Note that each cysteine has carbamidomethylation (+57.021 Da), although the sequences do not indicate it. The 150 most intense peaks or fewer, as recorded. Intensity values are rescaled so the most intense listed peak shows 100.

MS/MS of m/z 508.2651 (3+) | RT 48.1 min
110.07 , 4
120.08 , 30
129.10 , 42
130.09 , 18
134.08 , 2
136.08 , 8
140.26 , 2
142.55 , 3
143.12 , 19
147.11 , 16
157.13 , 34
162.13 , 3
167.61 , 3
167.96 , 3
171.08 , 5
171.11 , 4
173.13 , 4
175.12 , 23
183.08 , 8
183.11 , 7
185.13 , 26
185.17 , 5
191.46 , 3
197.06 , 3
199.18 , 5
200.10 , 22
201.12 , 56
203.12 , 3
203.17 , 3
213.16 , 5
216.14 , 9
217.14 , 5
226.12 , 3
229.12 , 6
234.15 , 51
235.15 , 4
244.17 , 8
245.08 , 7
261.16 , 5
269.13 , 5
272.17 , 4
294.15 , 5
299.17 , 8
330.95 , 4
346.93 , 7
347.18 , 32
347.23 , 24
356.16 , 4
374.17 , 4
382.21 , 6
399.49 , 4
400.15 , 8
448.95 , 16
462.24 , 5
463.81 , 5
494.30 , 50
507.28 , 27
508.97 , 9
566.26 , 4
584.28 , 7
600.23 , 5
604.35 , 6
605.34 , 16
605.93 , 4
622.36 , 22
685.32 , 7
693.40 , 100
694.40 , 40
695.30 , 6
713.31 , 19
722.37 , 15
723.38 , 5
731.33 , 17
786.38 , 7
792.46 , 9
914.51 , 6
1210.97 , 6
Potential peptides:
- IAGGTSN[Deamidated]EVAQFLSK | 99%
Calculated mass: 1521.7675 Da | Precursor error: +3.9 ppm | Backbone bonds with an ion: 9 of 14 | Taxon: Homo sapiens | Precursor neutral mass: 1521.773 Da | Stretches of unproven order: I1-A2, T5-E8
Fragment assignments: 147.11 y1 | 234.15 y2 | 347.23 y3 | 494.30 y4 | 622.36 y5 | 693.40 y6 | 792.46 y7 | 185.13 b2 | 299.17 b4 | 731.33 b8 | 129.10 y1-H2O | 130.09 y1-NH3 | 216.14 y2-H2O | 604.35 y5-H2O | 605.34 y5-NH3 | 382.21 b5-H2O | 713.31 b8-H2O | 157.13 a2 | 143.12 int. VA-CO | 171.11 int. VA | 173.13 int. LS-CO | 183.11 int. LS-H2O | 200.10 int. AQ | 201.12 int. LS | 229.12 int. EV | 245.08 int. N[Deamidated]E | 261.16 int. FL | 347.18 int. AQF | 120.08 F immonium | 235.15 y2 isotope | 694.40 y6 isotope

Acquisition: Sampled organism(s): Homo sapiens. The peptides result from digestion with trypsin. The data were collected using HCD fragmentation.